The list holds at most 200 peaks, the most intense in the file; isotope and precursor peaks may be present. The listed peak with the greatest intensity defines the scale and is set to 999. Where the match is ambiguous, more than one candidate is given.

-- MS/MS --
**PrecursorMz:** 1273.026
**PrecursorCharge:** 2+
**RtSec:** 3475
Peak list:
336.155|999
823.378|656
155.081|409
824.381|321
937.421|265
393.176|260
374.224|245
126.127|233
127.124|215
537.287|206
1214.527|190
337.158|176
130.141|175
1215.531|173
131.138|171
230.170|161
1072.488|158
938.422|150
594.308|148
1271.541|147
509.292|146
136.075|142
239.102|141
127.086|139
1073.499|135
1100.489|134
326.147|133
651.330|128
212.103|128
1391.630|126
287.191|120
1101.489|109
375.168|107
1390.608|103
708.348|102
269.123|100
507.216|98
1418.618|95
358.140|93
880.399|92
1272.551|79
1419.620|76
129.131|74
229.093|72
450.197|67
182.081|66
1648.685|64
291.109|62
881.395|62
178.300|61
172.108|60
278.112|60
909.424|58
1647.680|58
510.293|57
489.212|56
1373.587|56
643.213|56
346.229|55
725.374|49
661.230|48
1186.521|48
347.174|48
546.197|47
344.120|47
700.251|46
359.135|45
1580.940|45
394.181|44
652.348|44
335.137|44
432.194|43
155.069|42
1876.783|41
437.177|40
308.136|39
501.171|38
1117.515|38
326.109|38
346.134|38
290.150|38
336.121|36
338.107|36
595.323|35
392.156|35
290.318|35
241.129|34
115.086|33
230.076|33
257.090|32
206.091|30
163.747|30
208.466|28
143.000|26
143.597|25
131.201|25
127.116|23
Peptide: (+229.16)-GSYGGGDGGYNGFGGDGGNYGGGPGY, confident
Modified residues: a TMT 6/10/11-plex tag on the N-terminus; Molecular formula: C107[13C]4H146N29[15N]O40; Monoisotopic mass: 2544.0417 Da; Explained intensity: 78%; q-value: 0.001; Neutral mass: 2544.037 Da; Peptide ends: one end was not made by the enzyme
Identified fragments:
| m/z | ion |
|---|---|
| 126.127 | tag reporter |
| 127.086 | GP-CO internal |
| 127.124 | tag reporter |
| 129.131 | tag reporter |
| 130.141 | tag reporter |
| 131.138 | tag reporter |
| 136.075 | immonium Y |
| 155.081 | GP internal |
| 182.081 | y1 |
| 212.103 | GGP internal |
| 229.093 | GGN internal |
| 230.076 | GGD internal |
| 230.170 | cleaved tag |
| 239.102 | y2 |
| 269.123 | GGGP internal |
| 278.112 | YN internal |
| 287.191 | b1 |
| 335.137 | GYN internal |
| 336.155 | y3 |
| 337.158 | y3+i |
| 344.120 | DGGN internal |
| 346.229 | a2 |
| 374.224 | b2 |
| 375.168 | y4-H2O |
| 392.156 | GGYN internal |
| 393.176 | y4 |
| 394.181 | y4+i |
| 450.197 | y5 |
| 507.216 | y6 |
| 509.292 | a3 |
| 510.293 | a3+i |
| 537.287 | b3 |
| 594.308 | b4 |
| 651.330 | b5 |
| 708.348 | b6 |
| 823.378 | b7 |
| 824.381 | b7+i |
| 880.399 | b8 |
| 881.395 | b8+i |
| 909.424 | a9 |
| 937.421 | b9 |
| 938.422 | b9+i |
| 1072.488 | a10 |
| 1073.499 | a10+i |
| 1100.489 | b10 |
| 1101.489 | b10+i |
| 1214.527 | b11 |
| 1215.531 | b11+i |
| 1418.618 | b13 |
| 1419.620 | b13+i |
| 1647.680 | b16 |
| 1648.685 | b16+i |

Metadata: Species in the dataset: Homo sapiens and Mus musculus. The sample: method: TMT isobaric labelling, high pH reversed-phase fractionation, nanoLC-MS/MS DDA; fraction: fraction 7. Digestion of the proteins employed trypsin. Note that fragmentation was by HCD.